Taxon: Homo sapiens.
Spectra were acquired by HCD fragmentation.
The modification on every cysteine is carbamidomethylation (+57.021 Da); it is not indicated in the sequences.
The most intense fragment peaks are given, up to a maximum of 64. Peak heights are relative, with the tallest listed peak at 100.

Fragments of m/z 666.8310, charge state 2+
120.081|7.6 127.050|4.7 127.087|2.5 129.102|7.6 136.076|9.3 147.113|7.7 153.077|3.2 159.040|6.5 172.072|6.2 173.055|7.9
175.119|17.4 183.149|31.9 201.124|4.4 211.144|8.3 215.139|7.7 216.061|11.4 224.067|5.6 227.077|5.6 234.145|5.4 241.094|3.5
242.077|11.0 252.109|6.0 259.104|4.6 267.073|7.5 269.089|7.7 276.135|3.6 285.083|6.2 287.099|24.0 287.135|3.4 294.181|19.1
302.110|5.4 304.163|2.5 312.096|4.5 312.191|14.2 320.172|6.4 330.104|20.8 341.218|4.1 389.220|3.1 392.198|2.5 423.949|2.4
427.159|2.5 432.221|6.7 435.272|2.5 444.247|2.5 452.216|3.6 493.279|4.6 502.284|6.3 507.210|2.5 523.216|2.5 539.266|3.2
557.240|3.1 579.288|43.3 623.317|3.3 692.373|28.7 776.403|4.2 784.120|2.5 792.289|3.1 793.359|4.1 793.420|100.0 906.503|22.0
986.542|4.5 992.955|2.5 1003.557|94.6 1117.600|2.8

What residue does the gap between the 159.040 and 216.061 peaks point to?
Spacing 57.021 -> glycine (G), residue mass 57.021.

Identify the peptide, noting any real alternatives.
[+43.0058]-N[+0.9840]GNPITIFQER
Est. probability: 99%

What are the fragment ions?
- 175.119: y1
- 304.163: y2
- 432.221: y3
- 579.288: y4
- 692.373: y5
- 793.420: y6
- 906.503: y7
- 1003.557: y8
- 502.284: y8^2
- 1117.600: y9
- 159.040: b1
- 216.061: b2
- 330.104: b3
- 427.159: b4
- 287.135: y2-17
- 493.279: y8-18^2
- 312.096: b3-18
- 523.216: b5-17
- 302.110: a3
- 172.072: GN internal
- 183.149: PI-28 internal
- 211.144: PI internal
- 215.139: IT internal
- 276.135: FQ internal
- 294.181: PIT-18 internal
- 312.191: PIT internal
- 389.220: IFQ internal
- 120.081: imm F

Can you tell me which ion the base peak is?
For m/z 793.420, the assignment is y6: the last 6 residues (TIFQER), charge 1+.

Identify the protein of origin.
Glyceraldehyde-3-phosphate dehydrogenase (GAPDH, P04406), residues 70 to 80.

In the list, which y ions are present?
y1, y2, y3, y4, y5, y6, y7, y8 and y9.